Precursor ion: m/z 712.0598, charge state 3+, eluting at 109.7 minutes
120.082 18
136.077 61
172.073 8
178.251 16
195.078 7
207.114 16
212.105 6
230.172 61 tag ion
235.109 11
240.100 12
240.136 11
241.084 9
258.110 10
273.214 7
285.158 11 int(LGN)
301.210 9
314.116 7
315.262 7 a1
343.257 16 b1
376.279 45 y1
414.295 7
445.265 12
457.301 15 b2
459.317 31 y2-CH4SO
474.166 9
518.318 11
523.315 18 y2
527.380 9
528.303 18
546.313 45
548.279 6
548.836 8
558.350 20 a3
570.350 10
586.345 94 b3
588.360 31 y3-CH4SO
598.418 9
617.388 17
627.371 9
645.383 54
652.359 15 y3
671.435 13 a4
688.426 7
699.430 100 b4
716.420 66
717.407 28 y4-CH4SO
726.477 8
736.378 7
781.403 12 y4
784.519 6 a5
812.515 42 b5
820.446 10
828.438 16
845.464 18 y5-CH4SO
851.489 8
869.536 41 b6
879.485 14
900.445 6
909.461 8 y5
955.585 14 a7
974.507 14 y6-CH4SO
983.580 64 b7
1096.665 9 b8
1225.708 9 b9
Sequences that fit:
* [+229.1629]-INELLGNLEQEEM[+15.9949]K[+229.1629] - 0.99
Molecular formula: C86[13C]8H158N20[15N]2O31S
Calculated monoisotopic mass: 2133.1393 Da
Precursor mass error: +8.5 ppm
Intensity explained: 56%
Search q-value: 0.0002
Protein match: Metal dependent phosphohydrolase (Dhaf_2464, B8FU78)
Residues: 12-25
Protein's organism: Desulfitobacterium hafniense

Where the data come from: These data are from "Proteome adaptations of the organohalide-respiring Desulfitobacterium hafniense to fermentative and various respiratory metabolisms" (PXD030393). The specimen is from Desulfitobacterium hafniense DCB-2. The sample: strain: DCB-2; material: cells; extract: OFF-Gel peptide fraction; fraction: 01. The enzyme used for digestion was trypsin. Mass spectrometer: Orbitrap Fusion Lumos. Fragmentation method: HCD.